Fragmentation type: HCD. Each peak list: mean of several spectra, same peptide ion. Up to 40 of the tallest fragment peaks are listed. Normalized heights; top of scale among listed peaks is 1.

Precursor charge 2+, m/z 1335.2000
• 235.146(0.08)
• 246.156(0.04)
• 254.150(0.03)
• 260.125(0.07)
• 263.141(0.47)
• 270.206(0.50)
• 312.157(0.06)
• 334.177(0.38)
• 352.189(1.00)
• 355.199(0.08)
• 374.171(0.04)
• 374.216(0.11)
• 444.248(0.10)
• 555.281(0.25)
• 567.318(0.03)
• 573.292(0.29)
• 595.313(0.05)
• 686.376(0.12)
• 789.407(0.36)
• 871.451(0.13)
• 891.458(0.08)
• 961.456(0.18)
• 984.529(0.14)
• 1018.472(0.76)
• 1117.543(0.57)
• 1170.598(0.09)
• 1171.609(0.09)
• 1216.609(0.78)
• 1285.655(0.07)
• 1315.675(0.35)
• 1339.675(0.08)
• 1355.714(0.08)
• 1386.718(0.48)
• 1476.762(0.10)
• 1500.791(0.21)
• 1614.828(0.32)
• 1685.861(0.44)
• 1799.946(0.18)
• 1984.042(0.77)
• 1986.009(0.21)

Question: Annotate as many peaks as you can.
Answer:
- 246.156: y2
- 260.125: b3
- 355.199: b4-H2O
- 374.216: y4
- 444.248: b5
- 555.281: b6-H2O
- 573.292: b6
- 686.376: b7
- 789.407: y8
- 871.451: b9
- 891.458: y19-NH3^2+
- 961.456: y10
- 984.529: b10
- 1018.472: y11
- 1117.543: y12
- 1170.598: b12
- 1171.609: b12 isotope
- 1216.609: y13
- 1315.675: y14
- 1386.718: y15
- 1614.828: y17
- 1685.861: y18
- 1984.042: y21

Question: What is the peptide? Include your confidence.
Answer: TGTLAEIGQLADLAVVVGGDGNMLGAAR (confident, 99%)